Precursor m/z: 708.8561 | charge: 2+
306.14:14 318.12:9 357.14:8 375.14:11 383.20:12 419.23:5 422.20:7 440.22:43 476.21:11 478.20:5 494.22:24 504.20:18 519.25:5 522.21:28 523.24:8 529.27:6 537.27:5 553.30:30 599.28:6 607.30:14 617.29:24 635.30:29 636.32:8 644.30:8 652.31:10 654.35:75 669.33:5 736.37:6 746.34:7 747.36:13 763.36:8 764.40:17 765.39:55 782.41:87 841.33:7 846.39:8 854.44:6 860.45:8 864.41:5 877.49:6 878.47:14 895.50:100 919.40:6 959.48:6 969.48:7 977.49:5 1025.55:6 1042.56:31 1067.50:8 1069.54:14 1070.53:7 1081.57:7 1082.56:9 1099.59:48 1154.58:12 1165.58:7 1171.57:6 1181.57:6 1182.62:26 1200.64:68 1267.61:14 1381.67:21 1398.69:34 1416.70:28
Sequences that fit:
#1 TDTGFLQTLGHNL [0.99]
PTMs: none
Precursor error: -4.8 ppm
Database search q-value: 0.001
Protein: Intelectin-1 (ITLN1, Q8WWA0)
Taxon: Homo sapiens
Precursor neutral mass: 1415.698 Da
Order not shown by the fragments: T1-D2, N12-L13
Matched peaks:
306.14 internal TGF
318.12 b3
357.14 b4-18
375.14 b4
383.20 y3
419.23 internal TGFL
440.22 y4
494.22 a5
504.20 b5-18
522.21 b5
553.30 y5
607.30 a6
617.29 b6-18
635.30 b6
654.35 y6
763.36 b7
764.40 y7-18
765.39 y7-17
782.41 y7
846.39 b8-18
864.41 b8
877.49 y8-18
878.47 y8-17
895.50 y8
959.48 b9-18
977.49 b9
1025.55 y9-17
1042.56 y9
1081.57 y10-18
1082.56 y10-17
1099.59 y10
1171.57 b11
1182.62 y11-18
1200.64 y11
1267.61 b12-18
1416.70 p

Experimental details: The sample derives from Homo sapiens. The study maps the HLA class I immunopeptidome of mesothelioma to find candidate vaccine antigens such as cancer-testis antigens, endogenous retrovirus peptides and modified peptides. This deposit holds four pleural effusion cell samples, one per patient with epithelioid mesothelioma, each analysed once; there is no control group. Proteolytic digestion was not part of the sample preparation. These spectra were measured on Bruker Daltonics timsTOF series.